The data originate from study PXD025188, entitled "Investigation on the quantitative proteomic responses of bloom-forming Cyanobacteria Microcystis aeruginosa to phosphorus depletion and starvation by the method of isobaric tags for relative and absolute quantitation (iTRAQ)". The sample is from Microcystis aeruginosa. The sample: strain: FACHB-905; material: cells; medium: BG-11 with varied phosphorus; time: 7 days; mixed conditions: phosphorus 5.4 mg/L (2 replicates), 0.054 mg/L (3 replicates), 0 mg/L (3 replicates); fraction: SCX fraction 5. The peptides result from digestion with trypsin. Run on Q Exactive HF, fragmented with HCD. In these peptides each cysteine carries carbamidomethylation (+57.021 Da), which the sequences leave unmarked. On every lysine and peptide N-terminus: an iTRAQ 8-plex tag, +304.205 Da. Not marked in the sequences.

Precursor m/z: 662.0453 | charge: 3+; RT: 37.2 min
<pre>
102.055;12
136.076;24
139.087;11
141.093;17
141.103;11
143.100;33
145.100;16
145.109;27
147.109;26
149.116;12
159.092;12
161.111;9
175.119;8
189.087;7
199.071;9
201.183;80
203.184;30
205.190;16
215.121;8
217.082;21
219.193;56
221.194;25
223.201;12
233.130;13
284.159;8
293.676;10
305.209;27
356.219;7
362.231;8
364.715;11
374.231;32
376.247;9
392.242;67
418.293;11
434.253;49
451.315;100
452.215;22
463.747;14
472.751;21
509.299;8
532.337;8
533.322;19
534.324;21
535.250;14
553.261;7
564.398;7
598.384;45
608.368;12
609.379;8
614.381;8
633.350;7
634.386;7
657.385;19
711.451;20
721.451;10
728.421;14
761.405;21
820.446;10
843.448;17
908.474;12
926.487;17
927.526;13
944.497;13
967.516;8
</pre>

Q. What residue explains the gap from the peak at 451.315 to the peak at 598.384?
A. Measured gap 147.069 versus residue mass 147.068: a match to phenylalanine (F).

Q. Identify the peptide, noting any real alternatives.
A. {"SPPAADTLSELFK": "near certain"}

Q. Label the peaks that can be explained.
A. 451.32: y1, 392.24: b1, 598.38: y2, 305.21: intact tag, 452.22: PPAAD internal, 657.39: b4, 926.49: b7-H2O, 843.45: b6, 728.42: b5, 944.50: b7, 102.06: immonium E, 553.26: PPAADT internal

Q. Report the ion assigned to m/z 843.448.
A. m/z 843.448 is due to b6, that is, the first 6 residues (SPPAAD), charge 1+.

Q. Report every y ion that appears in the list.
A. y1 and y2.